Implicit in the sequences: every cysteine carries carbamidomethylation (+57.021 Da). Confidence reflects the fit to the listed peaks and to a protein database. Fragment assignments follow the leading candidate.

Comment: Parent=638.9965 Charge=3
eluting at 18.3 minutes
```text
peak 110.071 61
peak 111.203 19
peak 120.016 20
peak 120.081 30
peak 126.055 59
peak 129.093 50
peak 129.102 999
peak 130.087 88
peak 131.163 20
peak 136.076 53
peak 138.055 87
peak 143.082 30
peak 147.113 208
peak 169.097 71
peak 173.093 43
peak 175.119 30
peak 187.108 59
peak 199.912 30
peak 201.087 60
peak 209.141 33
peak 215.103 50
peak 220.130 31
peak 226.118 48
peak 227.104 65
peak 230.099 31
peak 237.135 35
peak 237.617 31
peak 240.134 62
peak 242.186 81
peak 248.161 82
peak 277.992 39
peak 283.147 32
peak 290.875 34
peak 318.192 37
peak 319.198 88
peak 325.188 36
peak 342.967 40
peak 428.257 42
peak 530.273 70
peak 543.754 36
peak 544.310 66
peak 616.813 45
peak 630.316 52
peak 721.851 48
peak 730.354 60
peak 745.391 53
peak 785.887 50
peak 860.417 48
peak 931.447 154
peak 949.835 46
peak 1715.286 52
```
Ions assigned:
129.10 y1-H2O+
147.11 y1+
931.45 y10+
130.09 y1-NH3+
319.20 y3+
248.16 y2+
530.27 y11++
544.31 y6+
240.13 int(PAA)
730.35 y15++
187.11 a2+
745.39 y8+
630.32 y13++
785.89 y16-NH3++
215.10 b2+
860.42 y9+
226.12 int(GPA)
721.85 y15-NH3++
220.13 b4-NH3++
Best match: VDLKAEAEKADNSGPAATK
Estimated confidence: 0.99
Competing matches: n/a
Chemical formula: C80H135N23O31; Monoisotopic mass: 1913.9694 Da; Intensity explained: 63%; From protein: Small ribosomal subunit protein RACK1z (RACK1A, O24456); Location: 274-292; Stretches of unproven order: V1-D2, L3-K4, A5-E6, A7-E8, N12-S13, G14-A16

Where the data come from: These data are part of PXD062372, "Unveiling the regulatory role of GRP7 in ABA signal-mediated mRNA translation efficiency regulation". Sample origin: Arabidopsis thaliana. Anti-FLAG immunoprecipitation from three-day-old seedlings; elution in SDS buffer, Coomassie gel, in-gel DTT reduction, iodoacetamide alkylation, trypsin digestion, acetonitrile peptide extraction; nanoLC-MS/MS on Q Exactive. Experimental condition: material: seedlings, 3 days old; strain: Col-0; genotype: pACTIN2::FLAG-eL18y transgenic; extract: anti-FLAG immunoprecipitate; method: in-gel digest, nanoLC-MS/MS Q Exactive. Protein cleavage by trypsin. MS/MS fragmentation: HCD.